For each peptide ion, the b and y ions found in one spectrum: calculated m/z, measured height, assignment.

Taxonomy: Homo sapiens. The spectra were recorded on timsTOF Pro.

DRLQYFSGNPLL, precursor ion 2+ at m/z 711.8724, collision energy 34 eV
[
245.186   954 <y2>
342.239   770 <y3>
385.219   931 <b3>
513.278   368 <b4>
676.341   402 <b5>
823.410   712 <b6>
967.463   965 <b8>
1038.526   874 <y9>
1081.506   1000 <b9>
]

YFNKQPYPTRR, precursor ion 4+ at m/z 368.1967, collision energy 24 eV
[
265.164   877 <y4++>
346.696   1000 <y5++>
395.222   804 <y6++>
425.182   478 <b3>
432.268   768 <y3>
529.320   543 <y4>
580.320   855 <y9++>
692.384   572 <y5>
789.437   558 <y6>
917.495   210 <y7>
]

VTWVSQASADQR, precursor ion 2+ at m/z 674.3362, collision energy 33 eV
[
486.271   654 <b4>
489.242   778 <y4>
576.274   580 <y5>
775.369   1000 <y7>
862.401   729 <y8>
]